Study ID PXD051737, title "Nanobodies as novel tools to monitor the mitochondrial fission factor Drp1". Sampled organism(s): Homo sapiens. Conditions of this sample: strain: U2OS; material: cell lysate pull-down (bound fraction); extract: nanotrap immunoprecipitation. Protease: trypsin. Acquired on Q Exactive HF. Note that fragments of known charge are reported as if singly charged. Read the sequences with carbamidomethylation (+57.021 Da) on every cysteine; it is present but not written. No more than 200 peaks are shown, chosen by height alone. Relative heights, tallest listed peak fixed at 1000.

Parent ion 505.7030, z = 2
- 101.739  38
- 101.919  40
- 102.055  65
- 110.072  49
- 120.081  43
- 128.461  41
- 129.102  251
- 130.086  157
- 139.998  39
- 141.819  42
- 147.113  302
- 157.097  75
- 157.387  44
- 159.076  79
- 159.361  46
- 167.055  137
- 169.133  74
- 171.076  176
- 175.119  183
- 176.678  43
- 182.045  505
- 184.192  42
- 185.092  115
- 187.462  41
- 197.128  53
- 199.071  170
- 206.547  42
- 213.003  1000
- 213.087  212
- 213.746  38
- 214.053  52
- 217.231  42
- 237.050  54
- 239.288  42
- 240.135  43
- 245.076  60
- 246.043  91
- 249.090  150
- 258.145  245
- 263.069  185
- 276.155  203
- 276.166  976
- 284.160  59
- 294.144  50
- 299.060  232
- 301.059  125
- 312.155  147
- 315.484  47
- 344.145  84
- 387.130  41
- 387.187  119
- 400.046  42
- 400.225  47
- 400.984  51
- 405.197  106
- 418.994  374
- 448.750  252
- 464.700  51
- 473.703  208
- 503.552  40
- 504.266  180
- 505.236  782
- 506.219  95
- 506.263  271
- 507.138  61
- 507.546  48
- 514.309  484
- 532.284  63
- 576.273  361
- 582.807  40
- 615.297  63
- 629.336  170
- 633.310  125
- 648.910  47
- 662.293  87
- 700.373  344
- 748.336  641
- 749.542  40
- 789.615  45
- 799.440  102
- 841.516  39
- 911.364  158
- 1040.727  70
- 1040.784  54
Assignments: 102.06 (Imm-E) | 129.10 (y1-H2O) | 130.09 (y1-NH3) | 147.11 (y1) | 199.07 (b2-CH4SO) | 258.15 (y2-H2O) | 263.07 (b2) | 276.16 (y2) | 387.19 (y3-H2O) | 405.20 (y3) | 473.70 (precursor-CH4SO++) | 615.30 (y5-H2O) | 633.31 (y5) | 748.34 (y6)
Best hit: DM(+15.99)DEVEEK 0.99
Error: +0.4 ppm; Matched intensity: 22%; Bonds covered: 5 of 7; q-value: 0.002; Measured neutral mass: 1009.391 Da; Order not fixed by the main ion series: D1-M2, E4-V5